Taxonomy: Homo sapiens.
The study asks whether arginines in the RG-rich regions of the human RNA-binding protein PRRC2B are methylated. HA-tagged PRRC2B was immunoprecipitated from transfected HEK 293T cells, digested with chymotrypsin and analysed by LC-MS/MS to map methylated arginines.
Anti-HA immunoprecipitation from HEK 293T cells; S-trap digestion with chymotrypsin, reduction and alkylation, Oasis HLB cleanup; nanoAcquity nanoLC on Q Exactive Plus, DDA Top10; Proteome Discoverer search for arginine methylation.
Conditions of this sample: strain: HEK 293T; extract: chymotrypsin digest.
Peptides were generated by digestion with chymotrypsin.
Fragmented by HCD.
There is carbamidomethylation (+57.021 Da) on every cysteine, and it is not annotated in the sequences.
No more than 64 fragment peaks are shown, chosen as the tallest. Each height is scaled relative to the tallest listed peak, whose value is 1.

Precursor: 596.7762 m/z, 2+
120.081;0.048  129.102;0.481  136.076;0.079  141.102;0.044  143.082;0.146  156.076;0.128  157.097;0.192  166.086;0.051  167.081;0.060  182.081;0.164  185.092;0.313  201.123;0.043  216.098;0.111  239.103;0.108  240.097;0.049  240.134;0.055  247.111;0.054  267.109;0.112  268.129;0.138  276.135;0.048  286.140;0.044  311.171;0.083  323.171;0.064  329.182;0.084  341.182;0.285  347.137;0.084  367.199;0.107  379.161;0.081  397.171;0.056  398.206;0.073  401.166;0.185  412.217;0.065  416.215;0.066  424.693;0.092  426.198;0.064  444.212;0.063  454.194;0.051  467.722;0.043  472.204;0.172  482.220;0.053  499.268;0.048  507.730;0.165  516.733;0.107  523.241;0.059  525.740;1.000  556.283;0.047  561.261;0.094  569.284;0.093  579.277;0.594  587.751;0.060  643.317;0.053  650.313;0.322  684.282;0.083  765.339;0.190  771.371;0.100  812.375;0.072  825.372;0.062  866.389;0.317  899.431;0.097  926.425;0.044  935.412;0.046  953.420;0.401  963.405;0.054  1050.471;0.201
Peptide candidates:
1. AAPSTDAPDKGY: 0.99
PTMs: none
Chemical formula: C51H77N13O20
Calculated monoisotopic mass: 1191.5408 Da
Precursor mass error: -2.5 ppm
Backbone bonds with an ion: 11 of 11
Protein match: Exosome complex component RRP43 (EXOSC8, Q96B26)
Protein positions: 67-78
Species: Homo sapiens
Observed mass: 1191.538 Da
Residues the ladder does not order: none
Fragment ions: y1 +Y = 182.081, y2 +G = 239.103, y3 +K = 367.199, y4 +D = 482.220, y5 +P = 579.277, y6 +A = 650.313, y7 +D = 765.339, y8 +T = 866.389, y9 +S = 953.420, y10 +P = 1050.471, y10++ = 525.740, y11++ +A = 561.261, b2 +AA = 143.082, b3 +P = 240.134, y8-H2O++ = 424.693, y9-H2O = 935.412, y10-H2O++ = 516.733, internal PS-CO = 157.097, internal PS-H2O = 167.081, internal PS = 185.092, internal PST-H2O = 268.129, internal PST = 286.140, internal PDK = 341.182, internal PDKG = 398.206, internal PSTD = 401.166, internal APDK = 412.217, internal PSTDA = 472.204, Y immonium = 136.076